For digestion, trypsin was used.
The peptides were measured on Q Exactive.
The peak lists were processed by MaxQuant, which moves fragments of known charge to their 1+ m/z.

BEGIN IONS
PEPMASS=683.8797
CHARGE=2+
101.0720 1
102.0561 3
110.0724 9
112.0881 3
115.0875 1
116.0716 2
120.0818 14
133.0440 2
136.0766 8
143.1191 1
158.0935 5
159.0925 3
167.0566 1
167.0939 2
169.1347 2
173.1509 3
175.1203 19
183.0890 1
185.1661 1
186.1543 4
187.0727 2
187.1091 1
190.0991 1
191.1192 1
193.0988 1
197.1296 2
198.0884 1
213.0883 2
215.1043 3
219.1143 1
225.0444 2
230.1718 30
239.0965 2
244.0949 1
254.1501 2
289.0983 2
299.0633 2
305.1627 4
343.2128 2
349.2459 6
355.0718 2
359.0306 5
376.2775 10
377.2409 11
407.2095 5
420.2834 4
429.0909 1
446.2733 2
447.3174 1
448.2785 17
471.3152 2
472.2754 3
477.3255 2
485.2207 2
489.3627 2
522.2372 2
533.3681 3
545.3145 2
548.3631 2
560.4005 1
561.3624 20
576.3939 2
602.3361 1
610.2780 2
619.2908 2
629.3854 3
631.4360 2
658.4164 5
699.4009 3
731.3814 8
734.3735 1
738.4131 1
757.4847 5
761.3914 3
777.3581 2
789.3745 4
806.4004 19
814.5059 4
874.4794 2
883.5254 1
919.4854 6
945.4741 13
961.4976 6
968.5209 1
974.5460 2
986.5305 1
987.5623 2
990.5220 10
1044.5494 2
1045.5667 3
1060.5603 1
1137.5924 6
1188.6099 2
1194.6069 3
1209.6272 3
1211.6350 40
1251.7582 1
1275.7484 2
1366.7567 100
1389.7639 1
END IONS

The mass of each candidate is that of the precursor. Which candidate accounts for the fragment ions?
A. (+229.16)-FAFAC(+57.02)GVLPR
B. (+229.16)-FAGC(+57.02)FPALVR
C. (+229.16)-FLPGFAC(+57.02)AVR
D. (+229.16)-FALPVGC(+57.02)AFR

It is D, (+229.16)-FALPVGC(+57.02)AFR. The counts of b and y ions that match are 5 for A, 5 for B, 3 for C and 13 for D.

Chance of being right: 99%
Annotated peaks:
y1: 175.1203
y5: 610.2780
y7: 806.4004
y8: 919.4854
y9: 990.5220
b1: 377.2409
b2: 448.2785
b3: 561.3624
b4: 658.4164
b5: 757.4847
b6: 814.5059
b7: 974.5460
b8: 1045.5667
y1-NH3: 158.0935
y2-NH3: 305.1627
y7-NH3: 789.3745
a1: 349.2459
a2: 420.2834
a3: 533.3681
p: 1366.7567
int PVG: 254.1501
int GC(+57.02)A: 289.0983
int PVGC(+57.02)A: 485.2207
R-NH3 immonium: 112.0881
F immonium: 120.0818
C(cam) immonium: 133.0440
cleaved tag: 230.1718